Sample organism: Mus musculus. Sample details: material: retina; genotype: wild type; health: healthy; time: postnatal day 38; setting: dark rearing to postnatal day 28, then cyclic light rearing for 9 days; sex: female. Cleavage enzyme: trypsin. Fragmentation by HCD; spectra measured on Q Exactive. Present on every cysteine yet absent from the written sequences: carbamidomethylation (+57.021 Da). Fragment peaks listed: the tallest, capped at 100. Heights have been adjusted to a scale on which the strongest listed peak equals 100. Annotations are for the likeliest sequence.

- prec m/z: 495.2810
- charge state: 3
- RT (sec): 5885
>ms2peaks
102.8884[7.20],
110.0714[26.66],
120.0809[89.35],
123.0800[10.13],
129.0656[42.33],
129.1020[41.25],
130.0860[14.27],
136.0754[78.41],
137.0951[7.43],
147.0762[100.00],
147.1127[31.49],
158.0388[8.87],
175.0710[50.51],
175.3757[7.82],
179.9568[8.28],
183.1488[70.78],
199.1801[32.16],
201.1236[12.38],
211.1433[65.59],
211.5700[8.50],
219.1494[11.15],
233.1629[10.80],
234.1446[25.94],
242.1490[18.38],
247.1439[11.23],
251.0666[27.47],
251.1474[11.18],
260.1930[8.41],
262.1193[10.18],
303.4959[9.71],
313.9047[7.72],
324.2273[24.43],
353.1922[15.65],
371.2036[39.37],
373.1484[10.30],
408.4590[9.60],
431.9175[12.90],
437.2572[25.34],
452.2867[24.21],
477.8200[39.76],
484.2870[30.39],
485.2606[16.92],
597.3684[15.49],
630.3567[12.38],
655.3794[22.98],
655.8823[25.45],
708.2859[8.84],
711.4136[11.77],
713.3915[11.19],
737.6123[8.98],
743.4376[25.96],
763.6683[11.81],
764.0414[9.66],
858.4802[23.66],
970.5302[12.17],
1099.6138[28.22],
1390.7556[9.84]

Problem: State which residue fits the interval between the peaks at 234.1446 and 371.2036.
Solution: With a residue mass of 137.0589, histidine (H) matches the gap of 137.0590.

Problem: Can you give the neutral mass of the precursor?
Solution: 1482.821 Da, obtained as 3 × (m/z − 1.00728).

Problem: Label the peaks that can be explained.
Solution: {"y1": 147.1127, "y2": 234.1446, "y3": 371.2036, "y4": 484.2870, "y5": 597.3684, "y6": 711.4136, "y7": 858.4802, "y9": 1099.6138, "y11(2+)": 655.3794, "y11(3+)": 437.2572, "b2": 175.0710, "y1-H2O": 129.1020, "y1-NH3": 130.0860, "y3-H2O": 353.1922, "y8-NH3(2+)": 485.2606, "a2": 147.0762, "internal-PL-CO": 183.1488, "internal-PL": 211.1433, "internal-IQ": 242.1490, "internal-LH": 251.1474, "internal-FN": 262.1193, "internal-PLI": 324.2273, "internal-PLIQ": 452.2867, "immonium H": 110.0714, "immonium F": 120.0809, "y11(2+) isotope": 655.8823}

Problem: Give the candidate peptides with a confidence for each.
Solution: {"SSPLIQFNLLHSK": "99%"}